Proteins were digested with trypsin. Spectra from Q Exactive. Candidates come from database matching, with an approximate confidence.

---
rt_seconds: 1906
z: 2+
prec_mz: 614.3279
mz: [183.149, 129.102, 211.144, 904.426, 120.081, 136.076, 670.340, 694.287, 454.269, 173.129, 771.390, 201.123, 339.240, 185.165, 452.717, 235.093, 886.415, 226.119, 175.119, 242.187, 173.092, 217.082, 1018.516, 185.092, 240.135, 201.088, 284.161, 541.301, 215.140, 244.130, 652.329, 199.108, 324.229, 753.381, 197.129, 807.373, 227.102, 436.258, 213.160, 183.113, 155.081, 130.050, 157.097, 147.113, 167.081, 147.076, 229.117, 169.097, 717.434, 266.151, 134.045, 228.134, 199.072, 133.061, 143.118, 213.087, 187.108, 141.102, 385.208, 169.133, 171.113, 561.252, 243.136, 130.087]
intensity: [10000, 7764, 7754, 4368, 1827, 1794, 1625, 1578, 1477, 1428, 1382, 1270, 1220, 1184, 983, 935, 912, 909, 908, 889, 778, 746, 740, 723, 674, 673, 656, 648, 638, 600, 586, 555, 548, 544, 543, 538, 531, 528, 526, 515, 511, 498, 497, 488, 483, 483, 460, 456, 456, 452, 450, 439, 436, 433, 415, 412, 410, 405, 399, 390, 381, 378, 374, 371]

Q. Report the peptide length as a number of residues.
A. Peptide length = 11 residues.

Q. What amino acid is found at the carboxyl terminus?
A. That is aspartate (D).

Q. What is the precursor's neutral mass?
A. 1226.641 Da = 2 × (m/z − 1.00728).

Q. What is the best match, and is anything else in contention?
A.
* IPIPLKDSETD	near certain

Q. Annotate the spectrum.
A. 183.149 = a2+, 211.144 = b2+, 904.426 = y8+, 670.340 = internal-PLKDSE, 694.287 = y6+, 454.269 = internal-PLKD, 339.240 = internal-PLK, 452.717 = y8++, 235.093 = y2+, 886.415 = y8-H2O+, 217.082 = y2-H2O+, 541.301 = internal-PLKDS, 324.229 = b3+, 807.373 = y7+, 134.045 = y1+

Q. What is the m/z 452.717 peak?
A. Ion: y8++. m/z: 452.717. Corresponds to the last 8 residues (PLKDSETD), charge 2+.